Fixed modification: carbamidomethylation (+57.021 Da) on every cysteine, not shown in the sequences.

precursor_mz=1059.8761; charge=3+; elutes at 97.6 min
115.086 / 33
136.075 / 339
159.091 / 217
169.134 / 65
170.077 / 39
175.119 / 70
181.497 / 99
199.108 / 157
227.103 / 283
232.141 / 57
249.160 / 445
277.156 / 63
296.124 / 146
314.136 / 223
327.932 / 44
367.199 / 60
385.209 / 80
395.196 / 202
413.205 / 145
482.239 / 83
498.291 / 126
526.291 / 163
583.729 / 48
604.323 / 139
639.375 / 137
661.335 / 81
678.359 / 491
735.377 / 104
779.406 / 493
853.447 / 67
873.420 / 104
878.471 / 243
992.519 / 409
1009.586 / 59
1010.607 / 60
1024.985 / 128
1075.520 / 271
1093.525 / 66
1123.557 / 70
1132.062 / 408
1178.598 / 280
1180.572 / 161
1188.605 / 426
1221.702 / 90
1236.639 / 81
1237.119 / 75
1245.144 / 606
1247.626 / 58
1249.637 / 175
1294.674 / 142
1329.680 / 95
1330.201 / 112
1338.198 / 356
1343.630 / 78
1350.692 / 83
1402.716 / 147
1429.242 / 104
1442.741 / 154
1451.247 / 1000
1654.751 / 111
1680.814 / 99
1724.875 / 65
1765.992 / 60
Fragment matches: y1 (175.12); y2 (232.14); y4 (482.24); y6 (678.36); y7 (779.41); y8 (878.47); y9 (992.52); y10 (1178.60); y11 (1249.64); y12 (1350.69); y15 (1680.81); y19++ (1075.52); y20++ (1132.06); y21++ (1188.61); y22++ (1245.14); y23++ (1294.67); y24++ (1338.20); y25++ (1402.72); y26++ (1451.25); b2 (277.16); y6-NH3 (661.34); y20-NH3++ (1123.56); y22-NH3++ (1236.64); y24-NH3++ (1329.68); y26-NH3++ (1442.74); a2 (249.16); TP internal (199.11); PE internal (227.10); PES-H2O internal (296.12); PES internal (314.14); TPVS internal (385.21); PESV internal (413.21); PESVL internal (526.29); PESVLI internal (639.38); immonium Y (136.08); immonium W (159.09)
What it could be:
1) YIPESVLILTRPDENSTAWNVTPVSYGR	secure
Calculated mass: 3176.6142 Da | Precursor mass error: -2.4 ppm | Matched intensity: 79% | Backbone bonds with an ion: 19 of 27 | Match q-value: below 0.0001 | From protein: S15 sporozoite-expressed protein (TGME49_202390, S8F9B5) | Species: Toxoplasma gondii | Observed mass: 3176.606 Da | Residues whose order the peaks leave open: Y1-I2, T10-D13, E14-S16, P23-V24, S25-Y26

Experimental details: This one is from Toxoplasma gondii ME49. Conditions of this sample: strain: ME49; extract: in-gel tryptic digest. The protease used was trypsin. The data come from Orbitrap Eclipse.